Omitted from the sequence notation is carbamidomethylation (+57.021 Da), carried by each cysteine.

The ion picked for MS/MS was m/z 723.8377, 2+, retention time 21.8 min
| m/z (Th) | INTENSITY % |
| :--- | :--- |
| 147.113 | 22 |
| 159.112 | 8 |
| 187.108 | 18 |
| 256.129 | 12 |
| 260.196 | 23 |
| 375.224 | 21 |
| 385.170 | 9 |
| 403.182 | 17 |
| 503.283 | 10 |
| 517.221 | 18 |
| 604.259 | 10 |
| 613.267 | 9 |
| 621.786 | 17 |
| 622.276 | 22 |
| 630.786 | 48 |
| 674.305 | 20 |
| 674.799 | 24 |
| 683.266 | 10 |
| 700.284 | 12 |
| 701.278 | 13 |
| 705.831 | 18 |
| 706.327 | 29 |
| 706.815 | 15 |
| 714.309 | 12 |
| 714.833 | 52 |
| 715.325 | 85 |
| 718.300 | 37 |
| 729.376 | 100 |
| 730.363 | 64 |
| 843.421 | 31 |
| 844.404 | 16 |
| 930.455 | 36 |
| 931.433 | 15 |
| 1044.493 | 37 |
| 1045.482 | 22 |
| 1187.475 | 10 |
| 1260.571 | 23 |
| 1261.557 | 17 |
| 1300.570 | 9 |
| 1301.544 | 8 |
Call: VSSENSNPEQDLK
Est. probability: 0.99
Other contenders: n/a
Modifications: none | Formula: C58H95N17O26 | Calculated mass: 1445.6634 Da | Mass error: -1.8 ppm | Share of listed intensity explained: 74% | Precursor neutral mass: 1445.661 Da
Fragment assignments: 147.113 is y1; 260.196 is y2; 375.224 is y3; 503.283 is y4; 729.376 is y6; 843.421 is y7; 930.455 is y8; 1044.493 is y9; 1260.571 is y11; 630.786 is y11(2+); 674.305 is y12(2+); 187.108 is b2; 403.182 is b4; 517.221 is b5; 604.259 is b6; 718.300 is b7; 1187.475 is b11; 1300.570 is b12; 621.786 is y11-18(2+); 622.276 is y11-17(2+); 256.129 is b3-18; 385.170 is b4-18; 700.284 is b7-18; 701.278 is b7-17; 159.112 is a2; 714.833 is p-18(2+); 715.325 is p-17(2+)

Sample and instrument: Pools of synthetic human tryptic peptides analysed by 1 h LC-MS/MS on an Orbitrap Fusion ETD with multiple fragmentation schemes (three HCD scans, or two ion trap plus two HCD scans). The sample: run type: standard. For these spectra the fragmentation method was HCD. Source: synthetic peptides.